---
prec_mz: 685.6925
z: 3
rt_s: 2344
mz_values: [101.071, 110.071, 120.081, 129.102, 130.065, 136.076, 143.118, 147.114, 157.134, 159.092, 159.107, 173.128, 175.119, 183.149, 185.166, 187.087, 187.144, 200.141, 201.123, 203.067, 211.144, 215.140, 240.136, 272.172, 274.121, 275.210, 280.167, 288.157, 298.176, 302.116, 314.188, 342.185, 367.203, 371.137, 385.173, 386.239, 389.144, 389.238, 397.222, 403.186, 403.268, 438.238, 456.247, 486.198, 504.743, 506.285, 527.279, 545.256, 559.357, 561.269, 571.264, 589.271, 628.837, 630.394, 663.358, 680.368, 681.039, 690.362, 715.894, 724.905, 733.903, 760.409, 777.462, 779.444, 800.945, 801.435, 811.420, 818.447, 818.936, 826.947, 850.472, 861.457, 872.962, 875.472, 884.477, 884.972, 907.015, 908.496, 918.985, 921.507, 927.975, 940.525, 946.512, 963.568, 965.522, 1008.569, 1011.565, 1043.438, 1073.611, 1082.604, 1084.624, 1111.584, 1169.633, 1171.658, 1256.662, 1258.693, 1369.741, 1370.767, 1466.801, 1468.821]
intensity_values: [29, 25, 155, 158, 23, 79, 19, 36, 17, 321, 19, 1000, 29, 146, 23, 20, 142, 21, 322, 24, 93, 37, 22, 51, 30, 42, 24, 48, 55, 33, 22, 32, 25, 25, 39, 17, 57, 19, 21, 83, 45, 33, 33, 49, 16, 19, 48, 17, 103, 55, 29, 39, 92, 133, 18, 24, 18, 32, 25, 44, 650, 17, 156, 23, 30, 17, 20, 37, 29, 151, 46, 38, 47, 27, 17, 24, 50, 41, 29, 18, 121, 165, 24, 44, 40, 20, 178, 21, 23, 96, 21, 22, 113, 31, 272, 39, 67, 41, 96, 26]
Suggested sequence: SLSDWPLSSAAYFAGVQKK
P(correct): 99%
PTMs: none
Elemental formula: C95H143N23O28
Calculated monoisotopic mass: 2054.0473 Da
Mass error: +4.1 ppm
Matched intensity: 78%
Bonds covered: 16 of 18
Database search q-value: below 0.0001
Source protein: Nickel-dependent hydrogenase large subunit (Amuc_2129, B2UPR0)
Residues: 146-164
Observed mass: 2054.056 Da
Residues whose order the peaks leave open: S1-L2, G15-V16
Peak assignments: [(173.128, "a2"), (733.903, "y14++"), (201.123, "b2"), (159.092, "imm W"), (1256.662, "y12"), (1011.565, "y9"), (940.525, "y8"), (129.102, "y1-H2O"), (777.462, "y7"), (120.081, "imm F"), (826.947, "y15++"), (183.149, "int(PL-CO)"), (630.394, "y6"), (927.975, "y17++"), (1169.633, "y11"), (559.357, "y5"), (1082.604, "y10"), (1466.801, "y14"), (211.144, "int(PL)"), (628.837, "y12++"), (403.186, "b4"), (136.076, "imm Y"), (1369.741, "y13"), (389.144, "int(SDW)"), (298.176, "int(PLS)"), (561.269, "a5"), (486.198, "int(SDWP)"), (288.157, "b3"), (527.279, "int(PLSSAA)"), (403.268, "y3"), (724.905, "y14-H2O++"), (275.210, "y2"), (385.173, "b4-H2O"), (589.271, "b5"), (147.114, "y1"), (302.116, "int(DW)"), (456.247, "int(PLSSA)"), (274.121, "int(DW-CO)"), (101.071, "imm Q"), (371.137, "int(SDW-H2O)"), (280.167, "int(PLS-H2O)"), (203.067, "int(SD)"), (397.222, "int(WPL)"), (389.238, "y7++"), (506.285, "y9++"), (386.239, "y3-NH3")]

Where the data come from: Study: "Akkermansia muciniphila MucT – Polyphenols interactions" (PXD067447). Origin (species): Akkermansia muciniphila ATCC BAA-835. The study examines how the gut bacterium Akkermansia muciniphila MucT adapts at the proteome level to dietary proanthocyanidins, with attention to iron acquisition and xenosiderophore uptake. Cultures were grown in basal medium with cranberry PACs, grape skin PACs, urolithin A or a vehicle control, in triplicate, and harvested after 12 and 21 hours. Experimental condition: strain: MucT (ATCC BAA-835); material: cells; medium: basal medium; treatment: vehicle control; time: 12 h. Enzyme used for proteolysis: trypsin. Peptides were fragmented with HCD and the spectra were recorded on Orbitrap Exploris 480.